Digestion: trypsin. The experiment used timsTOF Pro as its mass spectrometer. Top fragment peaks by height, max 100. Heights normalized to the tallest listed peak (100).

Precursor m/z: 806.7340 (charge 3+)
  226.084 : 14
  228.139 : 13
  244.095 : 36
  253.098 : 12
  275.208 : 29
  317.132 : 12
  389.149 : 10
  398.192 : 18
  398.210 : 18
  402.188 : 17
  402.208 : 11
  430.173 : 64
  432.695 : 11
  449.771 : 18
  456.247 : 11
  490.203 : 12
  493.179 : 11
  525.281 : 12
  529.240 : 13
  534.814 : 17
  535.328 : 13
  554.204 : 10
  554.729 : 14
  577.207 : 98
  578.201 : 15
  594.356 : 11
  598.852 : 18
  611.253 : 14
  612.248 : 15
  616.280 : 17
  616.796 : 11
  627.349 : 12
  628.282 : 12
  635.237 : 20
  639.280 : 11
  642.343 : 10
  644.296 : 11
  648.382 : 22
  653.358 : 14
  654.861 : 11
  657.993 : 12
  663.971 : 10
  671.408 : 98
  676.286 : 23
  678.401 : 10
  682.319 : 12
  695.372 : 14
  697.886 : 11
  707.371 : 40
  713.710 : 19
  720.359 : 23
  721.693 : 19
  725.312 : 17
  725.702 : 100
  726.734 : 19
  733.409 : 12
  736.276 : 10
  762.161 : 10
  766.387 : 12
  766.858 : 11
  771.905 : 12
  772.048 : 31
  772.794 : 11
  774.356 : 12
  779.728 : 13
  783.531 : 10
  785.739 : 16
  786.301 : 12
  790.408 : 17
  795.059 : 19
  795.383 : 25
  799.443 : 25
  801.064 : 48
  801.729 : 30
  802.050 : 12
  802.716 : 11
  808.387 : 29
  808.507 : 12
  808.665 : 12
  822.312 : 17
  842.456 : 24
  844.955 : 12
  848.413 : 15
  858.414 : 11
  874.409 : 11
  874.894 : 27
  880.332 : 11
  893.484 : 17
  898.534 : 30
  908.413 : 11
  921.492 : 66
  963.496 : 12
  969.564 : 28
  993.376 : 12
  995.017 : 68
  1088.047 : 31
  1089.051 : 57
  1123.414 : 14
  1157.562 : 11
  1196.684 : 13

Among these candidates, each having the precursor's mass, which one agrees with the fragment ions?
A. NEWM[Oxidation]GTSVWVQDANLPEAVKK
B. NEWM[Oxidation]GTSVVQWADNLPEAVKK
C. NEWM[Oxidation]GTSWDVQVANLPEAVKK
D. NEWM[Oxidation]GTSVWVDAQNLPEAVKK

NEWM[Oxidation]GTSWDVQVANLPEAVKK, listed as C.

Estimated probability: 99%
Annotated peaks: b(2)-H2O = 226.08 | b(2) = 244.10 | y(2) = 275.21 | b(3) = 430.17 | y(8)++ = 449.77 | WDVQ internal = 529.24 | b(4) = 577.21 | y(11)++ = 598.85 | y(12)++ = 648.38 | y(6) = 671.41 | y(19)+++ = 725.70 | b(7) = 822.31 | y(15)++ = 842.46 | y(8) = 898.53 | y(17)++ = 921.49 | y(9) = 969.56 | y(18)++ = 995.02 | y(19)++ = 1088.05 | b(9) = 1123.41